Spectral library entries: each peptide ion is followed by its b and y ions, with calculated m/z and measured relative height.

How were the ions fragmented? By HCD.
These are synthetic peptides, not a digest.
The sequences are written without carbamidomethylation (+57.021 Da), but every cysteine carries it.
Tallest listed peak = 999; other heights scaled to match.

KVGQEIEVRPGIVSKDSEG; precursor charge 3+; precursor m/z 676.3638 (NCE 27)
205.082,31 y2
228.171,157 b2
285.192,25 b3
292.114,65 y3
407.141,29 y4
413.251,28 b4
494.751,34 y10^2+
520.298,154 b9^2+
535.236,35 y5
542.293,61 b5
572.801,43 y11^2+
622.336,523 y12^2+
653.878,120 b12^2+
686.857,122 y13^2+
703.412,294 b13^2+
721.336,39 y7
743.399,196 y14^2+
746.928,139 b14^2+
784.420,200 b7
807.920,187 y15^2+
810.975,137 b15^2+
868.489,207 b16^2+
871.950,44 y16^2+
891.442,46 y9
900.460,999 y17^2+
912.005,42 b17^2+
949.995,490 y18^2+
988.495,82 y10

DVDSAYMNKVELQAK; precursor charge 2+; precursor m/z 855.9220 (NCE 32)
147.113,927 y1
215.103,999 b2
218.150,917 y2
330.130,623 b3
346.208,238 y3
459.293,220 y4
488.199,497 b5
588.335,395 y5
612.326,409 y10^2+
651.262,156 b6
687.404,402 y6
691.361,206 y12^2+
748.874,188 y13^2+
782.303,153 b7
929.541,636 y8
1060.582,615 y9
1123.509,238 b10
1223.645,799 y10
1252.551,208 b11
1294.682,142 y11

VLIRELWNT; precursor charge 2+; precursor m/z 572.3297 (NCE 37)
120.066,396 y1
213.160,462 b2
234.108,267 y2
306.197,21 b5^2+
326.244,28 b3
362.739,4 b6^2+
420.188,25 y3
455.779,51 b7^2+
482.345,241 b4
512.801,79 b8^2+
611.388,591 b5
724.472,999 b6
818.416,115 y6
910.551,708 b7
931.500,425 y7
1024.594,239 b8
1044.584,110 y8

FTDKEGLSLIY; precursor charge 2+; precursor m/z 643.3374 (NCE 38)
182.081,999 y1
249.123,185 b2
295.165,465 y2
364.150,100 b3
492.245,156 b4
621.288,259 b5
678.309,254 b6
791.393,403 b7
878.425,839 b8
991.509,477 b9

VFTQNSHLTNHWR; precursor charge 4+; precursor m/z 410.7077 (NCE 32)
175.119,411 y1
247.144,95 b2
249.632,109 y3^2+
321.835,21 y7^3+
357.178,61 y5^2+
361.198,428 y2
413.720,99 y6^2+
465.229,66 y11^3+
482.249,378 y7^2+
498.257,231 y3
525.765,268 y8^2+
582.786,433 y9^2+
612.300,362 y4
646.816,164 y10^2+
697.340,370 y11^2+
713.348,999 y5
826.432,653 y6
963.491,169 y7
1050.523,71 y8
1164.566,55 y9

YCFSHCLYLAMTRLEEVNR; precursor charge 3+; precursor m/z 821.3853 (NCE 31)
175.119,237 y1
324.101,644 b2
388.230,142 y3
471.170,84 b3
517.273,54 y4
558.202,37 b4
574.298,39 y9^2+
609.817,160 y10^2+
666.359,147 y11^2+
747.890,292 y12^2+
759.400,39 y6
804.432,423 y13^2+
855.291,93 b6
884.448,999 y14^2+
952.977,658 y15^2+
968.375,42 b7
996.493,882 y16^2+
1037.963,43 b16^2+
1070.027,909 y17^2+
1150.043,40 y18^2+
1218.626,36 y10

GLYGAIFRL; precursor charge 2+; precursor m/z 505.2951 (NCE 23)
132.102,17 y1
171.113,208 b2
274.681,1 y4^2+
288.203,58 y2
310.200,9 y5^2+
334.176,148 b3
338.711,1 y6^2+
391.198,76 b4
420.242,923 y7^2+
435.271,332 y3
439.748,49 b8^2+
462.235,123 b5
476.784,15 y8^2+
548.355,395 y4
575.319,42 b6
619.393,304 y5
676.414,999 y6
722.387,8 b7
839.477,563 y7
878.488,17 b8

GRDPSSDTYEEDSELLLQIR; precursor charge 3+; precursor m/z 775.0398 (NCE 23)
175.119,245 y1
214.130,16 b2
288.203,392 y2
329.157,21 b3
378.261,14 y6^2+
408.678,23 b8^2+
416.262,732 y3
490.209,54 b9^2+
513.242,13 b5
529.346,999 y4
554.731,143 b10^2+
600.274,14 b6
608.333,12 y10^2+
619.252,136 b11^2+
642.430,691 y5
672.854,15 y11^2+
676.766,195 b12^2+
715.301,84 b7
720.281,181 b13^2+
755.514,487 y6
784.803,339 b14^2+
816.348,182 b8
841.345,554 b15^2+
884.556,176 y7
897.887,545 b16^2+
954.429,213 b17^2+
971.588,165 y8
979.412,162 b9
1018.458,167 b18^2+
1075.000,80 b19^2+
1086.615,156 y9
1108.454,132 b10
1215.658,123 y10
1237.497,55 b11
1344.701,44 y11
1352.524,51 b12
1568.598,20 b14

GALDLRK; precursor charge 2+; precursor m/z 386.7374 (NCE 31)
129.066,171 b2
147.113,41 y1
242.150,50 b3
266.166,37 y4^2+
303.214,49 y2
322.708,281 y5^2+
357.177,16 b4
358.227,95 y6^2+
416.298,781 y3
531.325,999 y4
644.409,360 y5
715.446,6 y6